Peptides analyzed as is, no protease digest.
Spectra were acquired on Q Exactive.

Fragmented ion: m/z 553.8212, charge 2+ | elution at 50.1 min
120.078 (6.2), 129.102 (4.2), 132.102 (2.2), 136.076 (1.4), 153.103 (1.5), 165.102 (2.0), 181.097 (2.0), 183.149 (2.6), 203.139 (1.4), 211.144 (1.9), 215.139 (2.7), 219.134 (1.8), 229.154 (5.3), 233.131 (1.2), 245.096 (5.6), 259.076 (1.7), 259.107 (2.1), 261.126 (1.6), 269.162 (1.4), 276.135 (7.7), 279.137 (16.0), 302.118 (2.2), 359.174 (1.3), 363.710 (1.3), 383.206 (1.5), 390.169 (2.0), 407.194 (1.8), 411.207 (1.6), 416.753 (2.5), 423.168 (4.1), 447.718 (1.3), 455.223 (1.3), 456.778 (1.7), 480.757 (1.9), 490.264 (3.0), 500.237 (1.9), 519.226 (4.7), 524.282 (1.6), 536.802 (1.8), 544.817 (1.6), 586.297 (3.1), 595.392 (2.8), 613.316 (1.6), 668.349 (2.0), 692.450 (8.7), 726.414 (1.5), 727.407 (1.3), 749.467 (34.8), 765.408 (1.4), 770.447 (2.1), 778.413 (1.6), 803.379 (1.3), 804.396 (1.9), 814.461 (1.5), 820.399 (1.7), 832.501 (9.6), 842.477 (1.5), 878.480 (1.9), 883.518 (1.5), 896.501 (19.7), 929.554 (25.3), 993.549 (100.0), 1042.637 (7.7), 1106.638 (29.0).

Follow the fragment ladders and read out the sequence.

The precursor, m/z 553.8212 with charge state 2+, has neutral mass 1105.628 Da.

y series, reading in from the C-terminus, initial value water plus a proton (19.018):
y1 132.102: +113.084 = L/I
y2 229.154: +97.052 = P
y? 595.392: +366.238 = a stretch of undetermined residues
y? 692.450: +97.058 = P
y? 749.467: +57.017 = G
y? 896.501: +147.034 = M(+15.99)
y? 993.549: +97.048 = P
Between the last y ion and the whole peptide (MH+): 113.09 = L/I

From a start of one proton (1.007), the b ions read from the N-terminal end:
b2 211.144: +210.137 = tentatively L/I + P, order unknown
b? 765.408: +554.264 = a stretch of undetermined residues
The gap from the last b ion to the whole peptide (MH+, less water) is 323.22, which corresponds to a stretch of undetermined residues

Across the two ladders, b 765.408 to the complement of y 595.392: 253.16 = tentatively P + R, order unknown
Across the two ladders, b 765.408 to the complement of y 229.154: 113.08 = L/I

The steps fix LPM(ox)GP[253.16 Da]LPL, where a mass stands for residues that they leave open. Leu and Ile weigh the same, so both are written L.

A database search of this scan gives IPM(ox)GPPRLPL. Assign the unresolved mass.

The gap of 253.16 is PR, calculated 253.154.
Calculated mass 1105.632 Da; observed 1105.628 Da.

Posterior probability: 99%
Fragment matches: {"132.102": "y1", "229.154": "y2", "595.392": "y5", "692.450": "y6", "749.467": "y7", "896.501": "y8", "993.549": "y9", "211.144": "b2", "765.408": "b7", "383.206": "b7++", "832.501": "y8-CH4SO", "929.554": "y9-CH4SO", "183.149": "a2", "544.817": "precursor-H2O++", "1106.638": "precursor", "245.096": "internal PM(ox)", "302.118": "internal PM(ox)G"}